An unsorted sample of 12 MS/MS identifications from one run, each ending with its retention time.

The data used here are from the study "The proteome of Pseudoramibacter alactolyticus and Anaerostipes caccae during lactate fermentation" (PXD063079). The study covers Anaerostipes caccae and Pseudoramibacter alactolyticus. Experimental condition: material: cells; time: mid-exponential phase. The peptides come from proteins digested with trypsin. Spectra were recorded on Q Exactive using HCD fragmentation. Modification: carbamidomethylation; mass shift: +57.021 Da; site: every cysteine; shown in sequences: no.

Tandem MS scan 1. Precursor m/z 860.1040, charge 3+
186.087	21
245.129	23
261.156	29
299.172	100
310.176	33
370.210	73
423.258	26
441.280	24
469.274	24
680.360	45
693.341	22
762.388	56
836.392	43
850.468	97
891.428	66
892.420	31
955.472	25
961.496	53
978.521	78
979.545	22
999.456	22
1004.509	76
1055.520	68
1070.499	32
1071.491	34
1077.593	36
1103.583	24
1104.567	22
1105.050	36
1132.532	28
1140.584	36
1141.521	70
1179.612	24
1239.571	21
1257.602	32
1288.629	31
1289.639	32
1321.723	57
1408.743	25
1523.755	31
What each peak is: 310.176: y2 +YK | 423.258: y3 +I | 680.360: y5 +EQ | 850.468: y7 +GI | 978.521: y8 +Q | 1077.593: y9 +V | 1321.723: y11 +PF | 1408.743: y12 +S | 1523.755: y13 +D | 762.388: y13^2 | 955.472: y16^2 +EEK | 1105.050: y19^2 +VAE | 1140.584: y20^2 +A | 299.172: b3 +GLQ | 370.210: b4 +A | 469.274: b5 +V | 1055.520: b10 | 1257.602: b12 +DS | 961.496: y8-NH3 | 1239.571: b12-H2O | 441.280: a5 | 186.087: int(QG) | 245.129: int(PF)
Best match: GLQAVAEEEKDSPFVQGIEQIYK (confidence 0.90)
Retention time: 53.6 min

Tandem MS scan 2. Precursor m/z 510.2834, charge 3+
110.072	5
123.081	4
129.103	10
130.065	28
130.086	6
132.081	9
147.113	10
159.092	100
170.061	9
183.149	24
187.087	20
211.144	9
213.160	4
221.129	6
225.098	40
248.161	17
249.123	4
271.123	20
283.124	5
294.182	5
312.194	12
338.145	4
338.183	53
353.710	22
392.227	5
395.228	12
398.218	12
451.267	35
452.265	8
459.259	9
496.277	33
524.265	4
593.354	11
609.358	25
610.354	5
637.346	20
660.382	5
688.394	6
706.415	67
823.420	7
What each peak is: 147.113: y1 +K | 248.161: y2 +T | 395.228: y3 +F | 496.277: y4 +T | 609.358: y5 +I | 706.415: y6 +P | 353.710: y6^2 | 225.098: b2 +SH | 338.183: b3 +L | 451.267: b4 +L | 637.346: b5 +W | 823.420: b6 +W | 129.103: y1-H2O | 130.086: y1-NH3 | 183.149: int(PI-CO) | 211.144: int(PI) | 221.129: int(TF-CO) | 249.123: int(TF) | 294.182: int(PIT-H2O) | 312.194: int(PIT) | 459.259: int(PITF) | 110.072: imm H | 159.092: imm W
Best match: SHLLWWPITFTK (confidence 0.99)
Retention time: 57.9 min

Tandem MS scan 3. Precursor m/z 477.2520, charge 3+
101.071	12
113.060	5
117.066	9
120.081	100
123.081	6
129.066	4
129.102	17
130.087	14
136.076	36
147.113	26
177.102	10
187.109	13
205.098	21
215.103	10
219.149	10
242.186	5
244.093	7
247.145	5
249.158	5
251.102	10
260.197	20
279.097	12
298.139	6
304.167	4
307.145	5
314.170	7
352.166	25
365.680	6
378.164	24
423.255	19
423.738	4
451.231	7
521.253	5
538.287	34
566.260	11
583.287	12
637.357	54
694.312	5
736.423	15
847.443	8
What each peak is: 147.113: y1 +K | 260.197: y2 +L | 423.255: y3 +Y | 538.287: y4 +D | 637.357: y5 +V | 736.423: y6 +V | 205.098: b2 +FG | 352.166: b3 +F | 451.231: b4 +V | 566.260: b5 +D | 694.312: b6 +Q | 129.102: y1-H2O | 130.087: y1-NH3 | 242.186: y2-H2O | 521.253: y4-NH3 | 423.738: y7-H2O^2 | 177.102: a2 | 187.109: int(VD-CO) | 215.103: int(VD) | 219.149: int(FV-CO) | 244.093: int(DQ) | 247.145: int(FV) | 251.102: int(DY-CO) | 279.097: int(DY) | 304.167: int(GFV) | 314.170: int(VVD) | 378.164: int(VDY) | 101.071: imm Q | 120.081: imm F | 136.076: imm Y
Best match: FGFVDQVVDYLK (confidence 0.99)
Retention time: 60.5 min

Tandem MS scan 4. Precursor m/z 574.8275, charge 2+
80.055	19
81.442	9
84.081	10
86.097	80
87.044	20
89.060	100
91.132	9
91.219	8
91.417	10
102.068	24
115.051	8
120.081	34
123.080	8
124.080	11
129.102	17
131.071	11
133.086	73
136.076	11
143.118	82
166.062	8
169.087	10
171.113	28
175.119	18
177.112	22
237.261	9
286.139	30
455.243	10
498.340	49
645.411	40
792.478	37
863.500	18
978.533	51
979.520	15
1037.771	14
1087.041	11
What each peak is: 175.119: y1 +R | 498.340: y4 +PIL | 645.411: y5 +F | 792.478: y6 +F | 863.500: y7 +A | 978.533: y8 +D | 171.113: b2 +GI | 286.139: b3 +D | 143.118: a2 | 86.097: imm L/I | 120.081: imm F
Best match: GIDAFFPILR (confidence 0.99)
Retention time: 59.9 min

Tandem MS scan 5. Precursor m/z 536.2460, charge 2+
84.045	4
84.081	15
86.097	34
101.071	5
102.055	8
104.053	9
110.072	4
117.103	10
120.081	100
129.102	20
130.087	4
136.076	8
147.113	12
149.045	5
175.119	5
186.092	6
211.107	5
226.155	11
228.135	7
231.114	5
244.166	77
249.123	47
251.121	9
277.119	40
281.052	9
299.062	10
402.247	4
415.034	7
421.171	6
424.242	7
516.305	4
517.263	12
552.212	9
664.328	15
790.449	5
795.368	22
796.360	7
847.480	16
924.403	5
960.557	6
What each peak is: 147.113: y1 +K | 244.166: y2 +P | 517.263: y5 +GTD | 664.328: y6 +F | 795.368: y7 +M | 924.403: y8 +E | 277.119: b2 +FE | 129.102: y1-H2O | 130.087: y1-NH3 | 226.155: y2-H2O | 249.123: a2 | 421.171: int(FGTD) | 84.045: imm E-H2O | 84.081: imm K-NH3 | 102.055: imm E | 104.053: imm M | 120.081: imm F
Best match: FEMFGTDPK (confidence 0.99)
Retention time: 30.3 min

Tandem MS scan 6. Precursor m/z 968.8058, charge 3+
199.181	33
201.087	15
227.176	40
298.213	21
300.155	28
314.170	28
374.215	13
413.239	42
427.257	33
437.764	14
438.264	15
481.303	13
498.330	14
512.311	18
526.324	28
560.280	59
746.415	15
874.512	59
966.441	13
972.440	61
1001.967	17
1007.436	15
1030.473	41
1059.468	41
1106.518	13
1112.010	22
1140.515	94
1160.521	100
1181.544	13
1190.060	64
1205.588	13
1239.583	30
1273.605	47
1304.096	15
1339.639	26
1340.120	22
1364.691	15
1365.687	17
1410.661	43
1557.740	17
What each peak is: 374.215: y4 | 560.280: y6 +GE | 972.440: y10 | 1059.468: y11 +S | 1160.521: y12 +T | 1273.605: y13 +I | 1410.661: y14 +H | 1557.740: y15 +F | 966.441: y19^2 | 1001.967: y20^2 +A | 1030.473: y21^2 +G | 1112.010: y22^2 +Y | 1140.515: y23^2 +G | 1190.060: y24^2 +V | 1239.583: y25^2 +V | 1304.096: y26^2 +E | 227.176: b2 +IL | 298.213: b3 +A | 427.257: b4 +E | 526.324: b5 +V | 1181.544: y24-NH3^2 | 199.181: a2 | 498.330: a5 | 201.087: int(AE) | 300.155: int(AEV) | 314.170: int(LAE) | 413.239: int(LAEV)
Best match: ILAEVVGYGATSDAFHITSPAEDGEGAAR (confidence 0.99)
Retention time: 46.8 min

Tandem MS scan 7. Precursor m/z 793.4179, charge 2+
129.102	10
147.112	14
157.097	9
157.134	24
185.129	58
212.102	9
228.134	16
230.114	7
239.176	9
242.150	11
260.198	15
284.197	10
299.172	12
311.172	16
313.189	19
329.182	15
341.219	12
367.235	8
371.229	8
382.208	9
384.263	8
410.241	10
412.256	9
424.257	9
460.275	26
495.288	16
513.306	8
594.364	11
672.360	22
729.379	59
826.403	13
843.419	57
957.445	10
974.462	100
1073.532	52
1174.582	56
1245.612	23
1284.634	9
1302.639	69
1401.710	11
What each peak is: 147.112: y1 +K | 260.198: y2 +I | 460.275: y4 +AE | 672.360: y6 +PD | 729.379: y7 +G | 843.419: y8 +N | 974.462: y9 +M | 1073.532: y10 +V | 1174.582: y11 +T | 1245.612: y12 +A | 1302.639: y13 +G | 1401.710: y14 +V | 185.129: b2 +LA | 284.197: b3 +V | 341.219: b4 +G | 412.256: b5 +A | 513.306: b6 +T | 129.102: y1-H2O | 371.229: y3-H2O | 826.403: y8-NH3 | 957.445: y9-NH3 | 1284.634: y13-H2O | 495.288: b6-H2O | 594.364: b7-H2O | 157.134: a2 | 384.263: a5 | 157.097: int(VG) | 212.102: int(GAT-H2O) | 228.134: int(AVG) | 230.114: int(GAT) | 299.172: int(AVGA) | 329.182: int(VGAT)
Best match: LAVGATVMNGPDAEIK (confidence 0.99)
Retention time: 33.3 min

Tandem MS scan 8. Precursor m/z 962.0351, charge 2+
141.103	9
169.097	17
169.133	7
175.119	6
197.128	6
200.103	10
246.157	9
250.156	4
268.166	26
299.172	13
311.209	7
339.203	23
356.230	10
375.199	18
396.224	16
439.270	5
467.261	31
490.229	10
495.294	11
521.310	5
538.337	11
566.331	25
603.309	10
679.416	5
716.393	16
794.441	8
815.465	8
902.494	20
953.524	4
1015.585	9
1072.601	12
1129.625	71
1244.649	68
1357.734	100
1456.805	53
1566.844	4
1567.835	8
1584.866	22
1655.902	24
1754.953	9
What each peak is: 175.119: y1 +R | 246.157: y2 +A | 375.199: y3 +E | 490.229: y4 +D | 603.309: y5 +I | 716.393: y6 +I | 815.465: y7 +V | 902.494: y8 +S | 1015.585: y9 +L | 1072.601: y10 +G | 1129.625: y11 +G | 1244.649: y12 +D | 1357.734: y13 +L | 1456.805: y14 +V | 1584.866: y15 +Q | 1655.902: y16 +A | 1754.953: y17 +V | 169.097: b2 +AP | 268.166: b3 +V | 339.203: b4 +A | 467.261: b5 +Q | 566.331: b6 +V | 679.416: b7 +L | 794.441: b8 +D | 1566.844: y15-H2O | 1567.835: y15-NH3 | 250.156: b3-H2O | 141.103: a2 | 311.209: a4 | 439.270: a5 | 538.337: a6 | 953.524: parent-NH3^2 | 169.133: int(PV-CO) | 197.128: int(PV) | 200.103: int(AQ) | 299.172: int(VAQ) | 396.224: int(PVAQ) | 495.294: int(PVAQV)
Best match: APVAQVLDGGLSVIIDEAR (confidence 0.99)
Retention time: 65.6 min

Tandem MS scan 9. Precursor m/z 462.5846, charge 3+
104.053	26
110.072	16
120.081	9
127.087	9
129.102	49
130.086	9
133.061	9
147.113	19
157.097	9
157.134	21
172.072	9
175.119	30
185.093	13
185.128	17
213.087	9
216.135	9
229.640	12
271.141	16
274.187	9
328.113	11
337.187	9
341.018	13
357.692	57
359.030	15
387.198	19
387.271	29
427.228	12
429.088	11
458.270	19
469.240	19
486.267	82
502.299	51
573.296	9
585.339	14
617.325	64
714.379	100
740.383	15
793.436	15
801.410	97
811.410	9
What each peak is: 175.119: y1 +R | 274.187: y2 +V | 387.271: y3 +L | 502.299: y4 +D | 617.325: y5 +D | 714.379: y6 +P | 357.692: y6^2 | 801.410: y7 +S | 216.135: b2 +SK | 387.198: b4 +GN | 486.267: b5 +V | 585.339: b6 +V | 469.240: b5-NH3 | 458.270: a5 | 157.097: int(SP-CO) | 172.072: int(GN) | 185.093: int(SP) | 213.087: int(PD) | 271.141: int(GNV) | 328.113: int(PDD)
Best match: SKGNVVSPDDLVR (confidence 0.99)
Retention time: 21.8 min

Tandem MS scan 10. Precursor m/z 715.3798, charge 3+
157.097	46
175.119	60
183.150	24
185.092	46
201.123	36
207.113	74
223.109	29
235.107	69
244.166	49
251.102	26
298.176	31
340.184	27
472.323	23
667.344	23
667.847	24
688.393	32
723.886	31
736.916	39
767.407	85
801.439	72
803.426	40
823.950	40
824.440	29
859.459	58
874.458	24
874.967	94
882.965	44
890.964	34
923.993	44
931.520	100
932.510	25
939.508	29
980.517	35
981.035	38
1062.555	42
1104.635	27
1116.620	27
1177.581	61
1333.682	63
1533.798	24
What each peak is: 175.119: y1 +R | 472.323: y4 +IAL | 688.393: y6 +TD | 803.426: y7 +D | 931.520: y8 +K | 1062.555: y9 +M | 1177.581: y10 +D | 1333.682: y12 +GV | 667.344: y12^2 | 723.886: y13^2 +I | 1533.798: y14 +S | 767.407: y14^2 | 823.950: y15^2 +L | 859.459: y16^2 +A | 923.993: y17^2 +E | 980.517: y18^2 +L | 185.092: b2 +SP | 298.176: b3 +L | 157.097: a2 | 201.123: int(LS) | 340.184: int(PLE) | 667.847: y12^2 isotope
Best match: SPLEALSIGVDMKDTDIALR (confidence 0.99)
Retention time: 53.4 min

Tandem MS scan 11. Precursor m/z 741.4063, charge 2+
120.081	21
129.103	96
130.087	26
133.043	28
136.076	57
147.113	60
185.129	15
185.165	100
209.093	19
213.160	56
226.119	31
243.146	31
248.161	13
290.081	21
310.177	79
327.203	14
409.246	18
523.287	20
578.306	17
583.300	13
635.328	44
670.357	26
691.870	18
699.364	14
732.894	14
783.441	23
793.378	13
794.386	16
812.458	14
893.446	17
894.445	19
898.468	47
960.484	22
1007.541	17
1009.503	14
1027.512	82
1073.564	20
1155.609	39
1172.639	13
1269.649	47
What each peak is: 147.113: y1 +K | 310.177: y2 +Y | 409.246: y3 +V | 523.287: y4 +N | 670.357: y5 +F | 783.441: y6 +I | 898.468: y7 +D | 1027.512: y8 +E | 1155.609: y9 +K | 578.306: y9^2 | 1269.649: y10 +N | 635.328: y10^2 | 691.870: y11^2 +L | 213.160: b2 +VL | 327.203: b3 +N | 699.364: b6 +KED | 812.458: b7 +I | 1073.564: b9 +FN | 1172.639: b10 +V | 129.103: y1-H2O | 130.087: y1-NH3 | 1009.503: y8-H2O | 185.165: a2 | 732.894: parent-NH3^2 | 243.146: int(NK) | 120.081: imm F | 136.076: imm Y
Best match: VLNKEDIFNVYK (confidence 0.99)
Retention time: 34.3 min

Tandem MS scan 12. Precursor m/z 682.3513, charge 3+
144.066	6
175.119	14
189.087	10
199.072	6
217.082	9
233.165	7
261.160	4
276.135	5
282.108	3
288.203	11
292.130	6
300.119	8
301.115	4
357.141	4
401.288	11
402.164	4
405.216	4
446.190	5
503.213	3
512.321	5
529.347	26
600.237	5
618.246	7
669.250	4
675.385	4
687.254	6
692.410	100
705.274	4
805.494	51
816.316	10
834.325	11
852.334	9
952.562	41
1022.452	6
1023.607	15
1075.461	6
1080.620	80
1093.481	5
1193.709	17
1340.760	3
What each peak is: 175.119: y1 +R | 288.203: y2 +L | 401.288: y3 +L | 529.347: y4 +Q | 692.410: y5 +Y | 805.494: y6 +L | 952.562: y7 +F | 1023.607: y8 +A | 1080.620: y9 +G | 1193.709: y10 +I | 1340.760: y11 +F | 217.082: b2 +DT | 446.190: b5 +TGA | 503.213: b6 +G | 618.246: b7 +D | 705.274: b8 +S | 852.334: b9 +F | 1022.452: b11 +IG | 1093.481: b12 +A | 512.321: y4-NH3 | 675.385: y5-NH3 | 199.072: b2-H2O | 300.119: b3-H2O | 357.141: b4-H2O | 687.254: b8-H2O | 834.325: b9-H2O | 1075.461: b12-H2O | 189.087: a2 | 233.165: int(FI-CO) | 261.160: int(FI) | 276.135: int(GAF) | 292.130: int(YQ) | 301.115: int(GAGD) | 405.216: int(LYQ)
Best match: DTTGAGDSFIGAFLYQLLR (confidence 0.99)
Retention time: 92.9 min